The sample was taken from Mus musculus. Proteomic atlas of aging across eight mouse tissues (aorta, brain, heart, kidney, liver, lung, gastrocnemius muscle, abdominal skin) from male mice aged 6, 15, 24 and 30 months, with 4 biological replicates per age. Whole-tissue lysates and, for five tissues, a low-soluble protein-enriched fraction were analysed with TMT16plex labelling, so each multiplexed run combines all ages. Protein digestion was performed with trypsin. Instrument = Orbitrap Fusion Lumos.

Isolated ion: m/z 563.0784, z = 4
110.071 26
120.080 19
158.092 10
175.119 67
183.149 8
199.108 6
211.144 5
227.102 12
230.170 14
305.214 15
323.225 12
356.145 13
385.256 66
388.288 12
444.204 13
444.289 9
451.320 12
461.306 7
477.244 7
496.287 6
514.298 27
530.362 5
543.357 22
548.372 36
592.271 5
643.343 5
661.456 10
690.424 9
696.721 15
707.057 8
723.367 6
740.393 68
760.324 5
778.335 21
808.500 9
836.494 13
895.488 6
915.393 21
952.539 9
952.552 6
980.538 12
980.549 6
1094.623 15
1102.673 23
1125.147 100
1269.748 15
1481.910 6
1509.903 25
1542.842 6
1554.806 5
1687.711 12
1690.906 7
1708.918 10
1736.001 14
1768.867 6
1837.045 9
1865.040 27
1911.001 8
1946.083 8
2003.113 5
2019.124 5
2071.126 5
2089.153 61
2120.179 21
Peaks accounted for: 175.119 y1, 385.256 y3, 514.298 y4, 643.343 y5, 740.393 y6, 1269.748 y8, 1542.842 y11, 836.494 b4, 980.549 b6, 1509.903 b8, 1736.001 b10, 1865.040 b11, 158.092 y1-NH3, 496.287 y4-H2O, 723.367 y6-NH3, 543.357 b2-NH3, 690.424 b3-NH3, 808.500 a4, 952.552 a6, 1481.910 a8, 1837.045 a11, 1125.147 precursor^2, 356.145 int. PEE, 120.080 Imm-F, 305.214 whole tag
Peptide call: [+304.2071]-RVFEGSPK[+304.2071]PEEPLR (0.99)
Formula: C89[13C]14H167N23[15N]4O28; Calculated monoisotopic mass: 2248.2825 Da; Protein match: Neutral cholesterol ester hydrolase 1 (Nceh1, Q8BLF1); Residues: 93-106; Measured neutral mass: 2248.284 Da; Peptide ends: one end was not made by the enzyme